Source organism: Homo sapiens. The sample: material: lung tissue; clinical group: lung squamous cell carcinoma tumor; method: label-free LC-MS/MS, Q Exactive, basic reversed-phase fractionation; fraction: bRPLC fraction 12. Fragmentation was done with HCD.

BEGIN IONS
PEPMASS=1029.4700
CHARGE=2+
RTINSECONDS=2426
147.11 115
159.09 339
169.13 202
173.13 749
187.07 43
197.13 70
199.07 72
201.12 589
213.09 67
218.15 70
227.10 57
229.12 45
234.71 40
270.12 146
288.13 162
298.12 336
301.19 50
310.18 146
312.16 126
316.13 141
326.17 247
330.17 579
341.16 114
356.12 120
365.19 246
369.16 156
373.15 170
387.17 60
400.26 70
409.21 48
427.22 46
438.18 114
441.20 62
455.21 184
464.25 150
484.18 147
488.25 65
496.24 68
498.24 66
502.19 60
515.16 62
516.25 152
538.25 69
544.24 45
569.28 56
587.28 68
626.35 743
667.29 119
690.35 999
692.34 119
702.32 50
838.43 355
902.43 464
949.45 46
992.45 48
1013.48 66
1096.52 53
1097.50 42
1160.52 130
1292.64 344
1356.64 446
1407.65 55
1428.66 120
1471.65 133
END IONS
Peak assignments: y1 147.11, y2 218.15, y3 365.19, y4 464.25, y6 690.35, y8 902.43, y10 1160.52, y12 1356.64, y13 1471.65, b2 201.12, b3 330.17, b4 516.25, b5 587.28, b6 702.32, y3-64 301.19, y4-64 400.26, y6-64 626.35, y8-64 838.43, y10-64 1096.52, y12-64 1292.64, b3-18 312.16, b4-18 498.24, b5-18 569.28, a2 173.13, a4 488.25, internal PV-28 169.13, internal AD 187.07, internal PV 197.13, internal DP 213.09, internal EP 227.10, internal VE 229.12, internal EW-28 288.13, internal EW-18 298.12, internal EW 316.13, internal PVE 326.17, internal EWA-18 369.16, internal WAD 373.15, internal EWA 387.17, internal DPVE 441.20, internal PVEE 455.21, internal EWAD 502.19, internal PDPEV 538.25, internal PEVM[Oxidation]A 544.24, internal PVEEPD 667.29, imm(W) 159.09
Proposed sequence: TVEWADPVEEPDPEVM[Oxidation]AK 99%
Formula: C90H136N20O33S; Calculated mass: 2056.9299 Da; Precursor error: -2.2 ppm; Explained intensity: 85%; Backbone bonds with an ion: 12 of 17; Source protein: Heterogeneous nuclear ribonucleoprotein R (HNRNPR, O43390); Protein positions: 322-339; Species: Homo sapiens; Precursor neutral mass: 2056.925 Da; Order taken from the database: T1-V2, P7-V8, P11-D12, P13-E14